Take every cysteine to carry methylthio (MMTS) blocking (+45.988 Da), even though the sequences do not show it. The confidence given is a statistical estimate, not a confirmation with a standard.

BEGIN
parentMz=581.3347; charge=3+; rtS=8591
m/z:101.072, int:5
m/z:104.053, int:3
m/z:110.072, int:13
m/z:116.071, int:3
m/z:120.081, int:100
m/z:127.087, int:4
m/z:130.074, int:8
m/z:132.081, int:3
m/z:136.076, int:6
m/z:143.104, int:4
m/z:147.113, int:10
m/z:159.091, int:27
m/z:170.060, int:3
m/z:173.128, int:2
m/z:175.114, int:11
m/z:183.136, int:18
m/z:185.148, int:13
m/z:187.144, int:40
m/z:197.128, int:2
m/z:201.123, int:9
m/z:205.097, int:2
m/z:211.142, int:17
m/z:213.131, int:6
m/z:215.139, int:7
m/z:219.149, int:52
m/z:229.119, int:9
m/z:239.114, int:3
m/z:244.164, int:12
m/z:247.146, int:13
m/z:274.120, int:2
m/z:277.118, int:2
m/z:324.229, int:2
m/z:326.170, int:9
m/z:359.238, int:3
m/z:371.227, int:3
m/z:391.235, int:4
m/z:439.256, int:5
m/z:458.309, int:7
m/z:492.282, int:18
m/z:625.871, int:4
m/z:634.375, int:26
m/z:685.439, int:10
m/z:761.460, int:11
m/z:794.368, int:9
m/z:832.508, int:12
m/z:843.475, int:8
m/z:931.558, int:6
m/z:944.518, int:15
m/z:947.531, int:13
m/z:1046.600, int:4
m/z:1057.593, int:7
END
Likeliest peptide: FVLDPLITHTLPFTK (confidence 99%)
PTMs: none
Formula: C85H132N18O21
Cleavages seen: 7 of 14
Order not fixed by the main ion series: F1-V2, L3-D4, P5-L6, H9-L11, P12-T14
Annotated peaks: 147.113 (y1), 492.282 (y4), 843.475 (y7), 944.518 (y8), 1057.593 (y9), 634.375 (y11^2), 247.146 (b2), 625.871 (b11^2), 116.071 (y2-17^2), 219.149 (a2), 187.144 (internal-IT-28), 197.128 (internal-IT-18), 201.123 (internal-LD-28), 215.139 (internal-IT), 229.119 (internal-LD), 239.114 (internal-TH), 324.229 (internal-PLI), 326.170 (internal-LDP), 439.256 (internal-LDPL), 110.072 (imm H), 120.081 (imm F)

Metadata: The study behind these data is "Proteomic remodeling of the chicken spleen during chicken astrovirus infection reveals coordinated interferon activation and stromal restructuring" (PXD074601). Organism(s): Gallus gallus. Conditions of this sample: strain: specific-pathogen-free White Leghorn; material: spleen; time: 4 days post-infection. The protease used was trypsin. Instrument = Q Exactive.